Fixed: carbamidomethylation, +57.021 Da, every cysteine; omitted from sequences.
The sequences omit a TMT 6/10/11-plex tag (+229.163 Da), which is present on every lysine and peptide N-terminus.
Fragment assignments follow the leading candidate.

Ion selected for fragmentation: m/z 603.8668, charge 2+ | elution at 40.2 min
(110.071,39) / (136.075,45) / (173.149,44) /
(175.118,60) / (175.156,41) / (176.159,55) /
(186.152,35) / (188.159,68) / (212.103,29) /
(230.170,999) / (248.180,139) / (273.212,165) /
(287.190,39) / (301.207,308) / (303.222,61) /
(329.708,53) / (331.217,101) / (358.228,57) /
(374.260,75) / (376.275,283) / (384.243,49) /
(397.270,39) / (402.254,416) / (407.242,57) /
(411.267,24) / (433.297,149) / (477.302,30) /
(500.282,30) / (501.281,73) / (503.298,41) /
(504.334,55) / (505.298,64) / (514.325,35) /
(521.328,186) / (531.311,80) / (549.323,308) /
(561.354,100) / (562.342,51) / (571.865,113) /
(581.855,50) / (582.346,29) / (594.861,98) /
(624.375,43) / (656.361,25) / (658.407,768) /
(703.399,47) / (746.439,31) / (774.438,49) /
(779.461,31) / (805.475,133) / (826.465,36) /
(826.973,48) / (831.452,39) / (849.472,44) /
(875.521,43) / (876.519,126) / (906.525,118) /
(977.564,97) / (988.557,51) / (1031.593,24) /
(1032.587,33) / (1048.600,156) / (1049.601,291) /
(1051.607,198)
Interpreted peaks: 230.170 -> whole tag; 273.212 -> a1; 301.207 -> b1; 329.708 -> y5++; 374.260 -> a2; 376.275 -> y1; 384.243 -> b2-H2O; 402.254 -> b2; 433.297 -> y2; 504.334 -> y3; 521.328 -> a3; 531.311 -> b3-H2O; 549.323 -> b3; 561.354 -> y4; 594.861 -> precursor-H2O++; 658.407 -> y5; 703.399 -> b5; 746.439 -> a6; 774.438 -> b6; 805.475 -> y6; 831.452 -> b7; 906.525 -> y7
Leading candidate: ATFPGAGK
ID confidence: high, 99%
PTMs: only the fixed ones; Formula: C50[13C]8H93N11[15N]2O14; Precursor mass error: +1.4 ppm; Backbone bonds with an ion: 7 of 7; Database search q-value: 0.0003; Protein: Nibrin (Nbn, Q9R207); Protein positions: 689-696; Protein's organism: Mus musculus; Order not fixed by the main ion series: none

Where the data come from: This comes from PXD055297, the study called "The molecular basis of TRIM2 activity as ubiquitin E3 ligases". Species in the dataset: Homo sapiens and Mus musculus. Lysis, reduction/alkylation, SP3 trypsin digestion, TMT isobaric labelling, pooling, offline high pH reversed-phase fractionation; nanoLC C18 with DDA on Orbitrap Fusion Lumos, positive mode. Experimental condition: method: TMT isobaric labelling, high pH reversed-phase fractionation, nanoLC-MS/MS DDA; fraction: fraction 3. Protease used: trypsin. Fragmentation used: HCD.